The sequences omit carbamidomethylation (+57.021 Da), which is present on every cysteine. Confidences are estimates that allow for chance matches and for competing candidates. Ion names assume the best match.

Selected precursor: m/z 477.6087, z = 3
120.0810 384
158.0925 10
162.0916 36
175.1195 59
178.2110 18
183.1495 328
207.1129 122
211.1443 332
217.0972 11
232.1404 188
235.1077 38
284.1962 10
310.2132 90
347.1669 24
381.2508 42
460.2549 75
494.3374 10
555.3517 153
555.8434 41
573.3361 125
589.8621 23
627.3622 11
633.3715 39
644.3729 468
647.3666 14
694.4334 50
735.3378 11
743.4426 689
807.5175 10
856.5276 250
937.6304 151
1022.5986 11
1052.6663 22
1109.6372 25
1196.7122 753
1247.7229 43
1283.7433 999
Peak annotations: 175.1195 -> y(1) +R | 937.6304 -> y(8) | 1052.6663 -> y(9) +D | 1196.7122 -> y(11) +SG | 1283.7433 -> y(12) +S | 235.1077 -> b(2) +FS | 158.0925 -> y(1)-NH3 | 694.4334 -> y(6)-NH3 | 807.5175 -> y(7)-NH3 | 633.3715 -> y(12)-H2O++ | 217.0972 -> b(2)-H2O | 207.1129 -> a(2) | 183.1495 -> internal PL-CO | 211.1443 -> internal PL | 284.1962 -> internal LVA | 310.2132 -> internal PLV | 381.2508 -> internal PLVA | 120.0810 -> F immonium
Suggested sequence: FSSGDLIRPLVAR [99%]
Modified residues: none
Monoisotopic mass: 1429.8041 Da
Explained intensity: 61%
Precursor neutral mass: 1429.804 Da
Residues whose order the peaks leave open: S3-G4, L6-A12

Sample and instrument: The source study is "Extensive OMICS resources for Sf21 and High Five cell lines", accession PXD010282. The study's record names Spodoptera frugiperda and Trichoplusia ni. Digestion was done with trypsin. The software merged each recognised isotope cluster into one peak at charge 1.